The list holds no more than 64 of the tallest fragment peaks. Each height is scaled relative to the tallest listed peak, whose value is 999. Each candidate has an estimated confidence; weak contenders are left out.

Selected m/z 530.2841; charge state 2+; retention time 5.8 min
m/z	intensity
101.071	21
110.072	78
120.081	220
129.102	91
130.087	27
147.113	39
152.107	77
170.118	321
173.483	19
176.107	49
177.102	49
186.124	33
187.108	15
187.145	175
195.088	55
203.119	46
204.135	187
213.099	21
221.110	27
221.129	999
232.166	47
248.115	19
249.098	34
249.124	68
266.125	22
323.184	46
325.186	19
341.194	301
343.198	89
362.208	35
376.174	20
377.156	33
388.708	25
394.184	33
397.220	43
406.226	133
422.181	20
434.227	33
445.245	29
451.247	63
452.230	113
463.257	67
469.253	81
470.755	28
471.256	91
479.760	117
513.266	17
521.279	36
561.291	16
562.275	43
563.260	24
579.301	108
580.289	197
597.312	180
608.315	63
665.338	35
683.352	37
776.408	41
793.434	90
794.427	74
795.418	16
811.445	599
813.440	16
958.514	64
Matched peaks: 101.071 (immonium Q); 110.072 (immonium H); 120.081 (immonium F); 129.102 (y1-H2O); 130.087 (y1-NH3); 147.113 (y1); 186.124 (y2-H2O); 187.108 (y2-NH3); 195.088 (int HG); 204.135 (y2); 221.129 (a2); 249.124 (b2); 266.125 (int QH); 323.184 (y3-H2O); 341.194 (y3); 343.198 (int K(+86.04)Q); 362.208 (int FK(+86.04)); 394.184 (int QQH); 406.226 (y6++); 445.245 (b3-H2O); 452.230 (y4-NH3); 463.257 (b3); 469.253 (y4); 471.256 (int K(+86.04)QQ); 479.760 (y7++); 521.279 (precursor-H2O++); 580.289 (y5-NH3); 597.312 (y5); 608.315 (int K(+86.04)QQH); 811.445 (y6); 958.514 (y7)
Putative peptide: TFK(+86.04)QQHGK
How sure: probable
Share of listed intensity explained: 71%
Bonds covered: 7 of 7
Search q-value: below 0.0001
From protein: Citrate synthase, mitochondrial (Cs, Q9CZU6)
Residues: 50-57
Protein's organism: Mus musculus
Order not shown by the fragments: none

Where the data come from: organism=Mus musculus. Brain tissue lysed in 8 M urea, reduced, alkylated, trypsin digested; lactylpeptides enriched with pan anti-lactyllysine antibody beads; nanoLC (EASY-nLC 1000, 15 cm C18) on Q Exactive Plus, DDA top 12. Cleavage enzyme: trypsin. Note that the data were acquired on Q Exactive Plus with HCD fragmentation.